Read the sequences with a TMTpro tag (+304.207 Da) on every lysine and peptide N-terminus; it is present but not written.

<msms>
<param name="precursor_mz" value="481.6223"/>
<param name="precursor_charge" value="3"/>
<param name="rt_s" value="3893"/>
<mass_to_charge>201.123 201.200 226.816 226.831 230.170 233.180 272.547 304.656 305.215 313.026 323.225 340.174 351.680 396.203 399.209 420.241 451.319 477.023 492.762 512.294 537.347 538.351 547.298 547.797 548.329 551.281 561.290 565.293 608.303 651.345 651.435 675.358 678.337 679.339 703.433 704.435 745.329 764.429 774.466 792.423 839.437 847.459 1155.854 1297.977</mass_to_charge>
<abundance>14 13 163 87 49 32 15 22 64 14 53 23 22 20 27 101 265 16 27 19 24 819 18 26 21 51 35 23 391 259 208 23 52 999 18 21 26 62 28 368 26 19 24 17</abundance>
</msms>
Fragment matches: 451.32 (y1 +K), 538.35 (y2 +S), 651.44 (y3 +I), 420.24 (b1 +D), 551.28 (b2 +M), 608.30 (b3 +G), 679.34 (b4 +A), 792.42 (b5 +I), 651.35 (a4), 764.43 (a5), 201.12 (int. IS), 305.22 (intact tag)
Peptide matches: {"DMGAIISK": "confident"}
PTMs: only the fixed ones
Chemical formula: C51[13C]14H113N11[15N]4O18S
Precursor mass error: -0.6 ppm
Intensity explained: 78%
Bond coverage: 7 of 7
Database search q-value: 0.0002
Taxon: Bdellovibrio bacteriovorus
Neutral mass: 1441.845 Da
Residues whose order the peaks leave open: none

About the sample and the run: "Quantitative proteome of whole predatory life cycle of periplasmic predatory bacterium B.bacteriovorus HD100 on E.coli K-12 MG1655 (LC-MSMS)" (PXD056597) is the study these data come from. Sample source (organism): Bdellovibrio bacteriovorus HD100. Conditions of this sample: strain: HD100 and K-12 MG1655; material: cell pellet; genotype: wild type; medium: Ca/HEPES buffer. The protease used was trypsin. The instrument in this experiment was Orbitrap Fusion Lumos.